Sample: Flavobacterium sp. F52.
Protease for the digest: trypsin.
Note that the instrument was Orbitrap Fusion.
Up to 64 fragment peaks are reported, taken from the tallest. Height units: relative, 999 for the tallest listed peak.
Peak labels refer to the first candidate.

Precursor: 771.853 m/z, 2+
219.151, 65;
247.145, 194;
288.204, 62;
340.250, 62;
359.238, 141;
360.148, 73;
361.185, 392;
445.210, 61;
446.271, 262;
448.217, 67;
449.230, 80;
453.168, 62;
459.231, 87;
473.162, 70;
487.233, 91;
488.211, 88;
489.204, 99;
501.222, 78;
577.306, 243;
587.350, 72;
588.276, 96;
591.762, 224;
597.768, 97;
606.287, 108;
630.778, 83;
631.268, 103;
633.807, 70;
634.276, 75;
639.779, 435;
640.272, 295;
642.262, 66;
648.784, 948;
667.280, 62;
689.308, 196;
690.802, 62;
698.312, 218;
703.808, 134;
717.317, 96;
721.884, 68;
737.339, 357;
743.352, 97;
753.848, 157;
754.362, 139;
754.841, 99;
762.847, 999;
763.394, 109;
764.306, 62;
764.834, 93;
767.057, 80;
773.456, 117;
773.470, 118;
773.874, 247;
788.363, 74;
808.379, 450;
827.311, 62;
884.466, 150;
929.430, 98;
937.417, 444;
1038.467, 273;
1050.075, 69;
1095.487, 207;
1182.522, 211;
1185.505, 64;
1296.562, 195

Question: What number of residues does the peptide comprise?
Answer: A total of 14 residues.

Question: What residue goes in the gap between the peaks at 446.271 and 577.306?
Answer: Spacing 131.035 -> methionine (M), residue mass 131.040.

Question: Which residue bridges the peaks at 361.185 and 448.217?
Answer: Gap 87.032: serine (S), residue mass 87.032.

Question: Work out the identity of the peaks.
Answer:
  288.204 y2 +IR
  359.238 y3 +A
  446.271 y4 +S
  577.306 y5 +M
  737.339 y6 +C[Carbamidomethyl]
  808.379 y7 +A
  937.417 y8 +E
  1038.467 y9 +T
  1095.487 y10 +G
  1182.522 y11 +S
  591.762 y11++
  1296.562 y12 +N
  648.784 y12++
  698.312 y13++ +V
  247.145 b2 +FV
  361.185 b3 +N
  448.217 b4 +S
  606.287 b6 +GT
  639.779 y12-H2O++
  640.272 y12-NH3++
  689.308 y13-H2O++
  487.233 b5-H2O
  488.211 b5-NH3
  588.276 b6-H2O
  717.317 b7-H2O
  788.363 b8-H2O
  219.151 a2
  762.847 precursor-H2O++
  360.148 int. NSGT

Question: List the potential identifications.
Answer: FVNSGTEAC[Carbamidomethyl]MSAIR
Probability: 99%